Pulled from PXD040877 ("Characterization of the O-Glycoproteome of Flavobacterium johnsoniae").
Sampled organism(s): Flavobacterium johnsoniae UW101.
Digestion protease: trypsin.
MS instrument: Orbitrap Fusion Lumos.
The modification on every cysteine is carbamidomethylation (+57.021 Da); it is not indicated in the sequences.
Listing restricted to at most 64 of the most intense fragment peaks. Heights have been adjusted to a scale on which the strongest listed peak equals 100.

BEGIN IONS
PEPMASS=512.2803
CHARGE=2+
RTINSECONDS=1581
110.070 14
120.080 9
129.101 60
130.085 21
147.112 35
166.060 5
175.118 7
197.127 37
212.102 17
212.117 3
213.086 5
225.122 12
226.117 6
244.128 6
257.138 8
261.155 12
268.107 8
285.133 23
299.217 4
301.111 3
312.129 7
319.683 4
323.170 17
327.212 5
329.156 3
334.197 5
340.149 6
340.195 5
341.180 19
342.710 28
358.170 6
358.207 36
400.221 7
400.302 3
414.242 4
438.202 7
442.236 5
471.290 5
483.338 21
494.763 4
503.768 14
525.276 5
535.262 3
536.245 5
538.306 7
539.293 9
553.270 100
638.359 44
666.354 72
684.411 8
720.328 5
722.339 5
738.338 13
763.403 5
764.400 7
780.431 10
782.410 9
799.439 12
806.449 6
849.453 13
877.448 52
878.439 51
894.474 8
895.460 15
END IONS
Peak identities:
147.112,y1
261.155,y2
358.207,y3
471.290,y4
684.411,y6
342.710,y6 2+
799.439,y7
400.221,y7 2+
225.122,b2
340.149,b3
553.270,b5
666.354,b6
763.403,b7
877.448,b8
129.101,y1-H2O
130.085,y1-NH3
244.128,y2-NH3
340.195,y3-H2O
341.180,y3-NH3
334.197,y6-NH3 2+
782.410,y7-NH3
535.262,b5-H2O
536.245,b5-NH3
197.127,a2
525.276,a5
638.359,a6
849.453,a8
503.768,p-NH3 2+
212.102,PN internal
327.212,GRI internal
329.156,DGR internal
442.236,LDGR internal
Leading candidate: [Gln->pyro-Glu]-QLDGRIPNK
Estimated confidence: 0.99
Elemental formula: C44H74N14O14; Calculated mass: 1022.5509 Da; Measured neutral mass: 1022.546 Da; Residues whose order the peaks leave open: Q1-L2, G4-R5